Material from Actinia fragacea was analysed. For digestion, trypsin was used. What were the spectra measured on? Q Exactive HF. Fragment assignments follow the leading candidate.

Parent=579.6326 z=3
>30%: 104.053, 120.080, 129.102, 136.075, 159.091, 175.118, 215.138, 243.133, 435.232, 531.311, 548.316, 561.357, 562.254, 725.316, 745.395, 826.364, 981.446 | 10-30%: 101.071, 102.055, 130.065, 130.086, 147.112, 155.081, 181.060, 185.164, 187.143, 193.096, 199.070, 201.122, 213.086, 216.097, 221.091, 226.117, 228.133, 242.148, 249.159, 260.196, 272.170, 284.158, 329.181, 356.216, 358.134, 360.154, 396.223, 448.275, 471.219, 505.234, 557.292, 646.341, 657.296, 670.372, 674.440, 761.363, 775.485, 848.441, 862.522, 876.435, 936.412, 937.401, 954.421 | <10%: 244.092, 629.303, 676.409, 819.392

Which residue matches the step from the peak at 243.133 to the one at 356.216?
The residue matching the gap of 113.083 is leucine or isoleucine (L/I), residue mass 113.084.

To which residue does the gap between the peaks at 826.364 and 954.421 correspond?
The spacing of 128.057 matches glutamine (Q), whose residue mass is 128.059.

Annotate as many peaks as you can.
175.118 y1
505.234 y4
562.254 y5
725.316 y6
826.364 y7
954.421 y8
243.133 b2
356.216 b3
670.372 b7
936.412 y8-H2O
937.401 y8-NH3
215.138 a2
216.097 internal SGA
242.148 internal GAL
329.181 internal SGAL
101.071 Q immonium
102.055 E immonium
136.075 Y immonium

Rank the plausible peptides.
{"LEIVSGALQTYGSQDR": 0.99}

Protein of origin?
Uncharacterized protein LOC116305227 (LOC116305227, A0A6P8IVF0, Actinia tenebrosa), residues 225 to 240.

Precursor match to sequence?
Computed m/z 579.6320, giving +1.1 ppm error.

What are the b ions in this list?
b2, b3 and b7.

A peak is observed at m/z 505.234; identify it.
The ion observed at m/z 505.234 is y4. It represents the last 4 residues (SQDR), charge 1+.